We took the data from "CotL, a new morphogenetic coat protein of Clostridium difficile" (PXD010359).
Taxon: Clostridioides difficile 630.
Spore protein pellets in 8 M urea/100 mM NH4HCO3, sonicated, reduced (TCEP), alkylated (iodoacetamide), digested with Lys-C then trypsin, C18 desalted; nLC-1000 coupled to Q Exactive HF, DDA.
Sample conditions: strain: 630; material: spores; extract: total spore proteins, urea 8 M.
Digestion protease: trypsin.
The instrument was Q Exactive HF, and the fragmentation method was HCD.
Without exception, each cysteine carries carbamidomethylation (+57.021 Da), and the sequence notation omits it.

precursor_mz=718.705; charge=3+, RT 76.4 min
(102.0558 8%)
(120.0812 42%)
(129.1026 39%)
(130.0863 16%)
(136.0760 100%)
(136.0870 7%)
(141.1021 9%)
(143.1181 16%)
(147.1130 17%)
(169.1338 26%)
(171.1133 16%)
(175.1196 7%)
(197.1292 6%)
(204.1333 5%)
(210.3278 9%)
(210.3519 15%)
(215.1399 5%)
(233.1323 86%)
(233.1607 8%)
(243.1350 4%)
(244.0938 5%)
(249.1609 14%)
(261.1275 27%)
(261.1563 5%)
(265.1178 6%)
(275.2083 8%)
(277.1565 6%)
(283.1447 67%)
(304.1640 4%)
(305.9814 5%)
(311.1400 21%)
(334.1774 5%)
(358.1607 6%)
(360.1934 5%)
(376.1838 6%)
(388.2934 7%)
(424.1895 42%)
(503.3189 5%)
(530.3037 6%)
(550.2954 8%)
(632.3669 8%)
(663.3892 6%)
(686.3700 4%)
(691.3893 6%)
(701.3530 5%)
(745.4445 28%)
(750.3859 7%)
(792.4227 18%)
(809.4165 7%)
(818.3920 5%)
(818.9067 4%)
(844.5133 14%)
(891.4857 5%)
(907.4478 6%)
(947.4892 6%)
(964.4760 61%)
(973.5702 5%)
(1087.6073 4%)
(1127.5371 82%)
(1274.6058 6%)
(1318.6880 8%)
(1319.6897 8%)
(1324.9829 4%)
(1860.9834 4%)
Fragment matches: 102.0558 imm(E), 129.1026 y1-H2O, 130.0863 y1-NH3, 136.0760 imm(Y), 147.1130 y1, 197.1292 b2-CH4SO, 233.1323 a2, 261.1275 b2, 275.2083 y2, 334.1774 internal-YLG, 358.1607 internal-LED, 360.1934 b3-CH4SO, 388.2934 y3, 424.1895 b3, 503.3189 y4, 632.3669 y5, 745.4445 y6, 809.4165 y15++, 844.5133 y7, 947.4892 y17++, 973.5702 y8, 1087.6073 y9, 1318.6880 y12, 1319.6897 y12 iso1
Sequence: M(ox)IYLGLESGSNEVLEDIKK (secure, 99%)
Modifications: oxidation on M1
Formula: C94H156N22O33S
Calculated monoisotopic mass: 2153.0926 Da
Share of listed intensity explained: 46%
Bonds covered: 13 of 18
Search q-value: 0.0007
Taxon: Clostridioides difficile
Observed mass: 2153.093 Da
Probable second peptide in the scan: YFYGDEIVFER (2+), giving 175.1196 y1, 304.1640 y2, 311.1400 b2, 550.2954 y4, 792.4227 y6, 907.4478 y7, 964.4760 y8, 1127.5371 y9, 1274.6058 y10